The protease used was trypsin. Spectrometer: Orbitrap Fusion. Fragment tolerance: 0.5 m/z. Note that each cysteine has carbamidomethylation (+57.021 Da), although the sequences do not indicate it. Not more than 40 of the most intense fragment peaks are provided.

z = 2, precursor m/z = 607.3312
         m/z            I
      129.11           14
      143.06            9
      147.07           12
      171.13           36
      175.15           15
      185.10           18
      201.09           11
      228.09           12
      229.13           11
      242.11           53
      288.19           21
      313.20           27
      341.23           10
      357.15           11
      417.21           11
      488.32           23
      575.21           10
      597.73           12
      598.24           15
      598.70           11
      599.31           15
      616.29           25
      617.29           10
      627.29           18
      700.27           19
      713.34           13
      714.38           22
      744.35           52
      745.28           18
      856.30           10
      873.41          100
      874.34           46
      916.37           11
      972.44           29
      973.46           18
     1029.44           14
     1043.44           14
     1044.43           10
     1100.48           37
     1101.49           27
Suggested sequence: IGAVEQQAELR
Confidence in the match: confident, 99%
Modifications: none; Explained intensity: 70%
Ion assignments: 873.41 = y7, 242.11 = b3, 744.35 = y6, 874.34 = y7 M+1, 1100.48 = y10, 171.13 = b2, 972.44 = y8, 313.20 = a4, 1101.49 = y10 M+1, 616.29 = y5, 488.32 = y4, 288.19 = y2, 973.46 = y8 M+1, 745.28 = y6 M+1, 175.15 = y1, 1043.44 = y9, 417.21 = y3, 341.23 = b4, 617.29 = y5 M+1, 1044.43 = y9 M+1, 143.06 = a2